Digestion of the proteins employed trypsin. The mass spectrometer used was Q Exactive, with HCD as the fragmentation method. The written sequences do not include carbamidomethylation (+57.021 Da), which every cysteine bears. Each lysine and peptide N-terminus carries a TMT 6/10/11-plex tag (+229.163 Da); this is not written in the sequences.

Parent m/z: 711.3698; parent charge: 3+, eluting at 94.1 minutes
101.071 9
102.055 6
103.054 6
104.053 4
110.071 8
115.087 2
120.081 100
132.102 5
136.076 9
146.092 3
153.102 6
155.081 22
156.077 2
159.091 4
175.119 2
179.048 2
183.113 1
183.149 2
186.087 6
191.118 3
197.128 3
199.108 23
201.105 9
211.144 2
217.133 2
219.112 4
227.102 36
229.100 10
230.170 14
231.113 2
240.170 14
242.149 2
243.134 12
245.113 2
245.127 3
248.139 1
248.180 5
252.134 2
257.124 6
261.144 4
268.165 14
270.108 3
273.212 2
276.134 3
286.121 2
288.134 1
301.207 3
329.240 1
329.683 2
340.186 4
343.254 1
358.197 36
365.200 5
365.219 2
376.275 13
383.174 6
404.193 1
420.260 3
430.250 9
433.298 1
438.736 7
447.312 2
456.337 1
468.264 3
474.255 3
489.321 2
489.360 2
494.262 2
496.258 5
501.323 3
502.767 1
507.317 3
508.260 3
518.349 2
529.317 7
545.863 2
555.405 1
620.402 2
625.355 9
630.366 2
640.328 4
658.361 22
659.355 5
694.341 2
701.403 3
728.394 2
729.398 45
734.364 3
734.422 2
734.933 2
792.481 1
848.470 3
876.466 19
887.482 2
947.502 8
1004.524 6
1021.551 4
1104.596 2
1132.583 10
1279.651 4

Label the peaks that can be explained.
132.102 y1 | 261.144 y2 | 358.197 y3 | 625.355 y6 | 301.207 b1 | 430.250 b2 | 529.317 b3 | 658.361 b4 | 729.398 b5 | 876.466 b6 | 947.502 b7 | 1004.524 b8 | 1132.583 b9 | 1279.651 b10 | 243.134 y2-H2O | 340.186 y3-H2O | 273.212 a1 | 501.323 a3 | 630.366 a4 | 701.403 a5 | 848.470 a6 | 155.081 int(PG) | 183.149 int(LP-CO) | 186.087 int(GQ) | 191.118 int(AF-CO) | 199.108 int(PE-CO) | 201.105 int(PM-CO) | 211.144 int(LP) | 217.133 int(FP-CO) | 219.112 int(AF) | 227.102 int(PE) | 229.100 int(PM) | 245.127 int(FP) | 248.139 int(QF-CO) | 257.124 int(AGQ) | 268.165 int(PGL) | 276.134 int(QF) | 286.121 int(MPG) | 365.219 int(PGLP) | 383.174 int(PMPG) | 404.193 int(FAGQ) | 494.262 int(PGLPE) | 496.258 int(PMPGL) | 101.071 Imm-Q | 102.055 Imm-E | 104.053 Imm-M | 120.081 Imm-F | 230.170 whole tag

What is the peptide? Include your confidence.
- AEVEAFAGQFPMPGLPEL (firm)